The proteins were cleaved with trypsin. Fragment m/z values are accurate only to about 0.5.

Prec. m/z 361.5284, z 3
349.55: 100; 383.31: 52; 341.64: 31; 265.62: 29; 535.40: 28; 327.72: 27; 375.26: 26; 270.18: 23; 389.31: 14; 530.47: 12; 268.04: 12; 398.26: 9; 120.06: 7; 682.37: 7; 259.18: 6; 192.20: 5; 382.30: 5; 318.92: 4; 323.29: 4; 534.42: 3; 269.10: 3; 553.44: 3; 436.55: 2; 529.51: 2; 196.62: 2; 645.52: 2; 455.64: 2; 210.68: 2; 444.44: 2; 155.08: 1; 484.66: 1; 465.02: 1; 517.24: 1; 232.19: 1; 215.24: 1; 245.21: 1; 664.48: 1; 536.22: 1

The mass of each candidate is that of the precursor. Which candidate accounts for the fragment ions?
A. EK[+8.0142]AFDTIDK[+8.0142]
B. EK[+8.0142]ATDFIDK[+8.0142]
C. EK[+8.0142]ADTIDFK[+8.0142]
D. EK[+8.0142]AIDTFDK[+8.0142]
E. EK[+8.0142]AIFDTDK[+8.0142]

Final answer: B, EK[+8.0142]ATDFIDK[+8.0142]. Matched b and y ions per candidate: 6 for A, 10 for B, 5 for C, 4 for D and 3 for E.

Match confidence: 98%
Fragment matches: [(270.18, "y2"), (383.31, "y3"), (192.20, "y3 2+"), (530.47, "y4"), (265.62, "y4 2+"), (645.52, "y5"), (323.29, "y5 2+"), (553.44, "b5"), (535.40, "b5-H2O"), (682.37, "b6-H2O"), (341.64, "b6-H2O 2+"), (398.26, "b7-H2O 2+"), (120.06, "F immonium"), (536.22, "b5-H2O iso1")]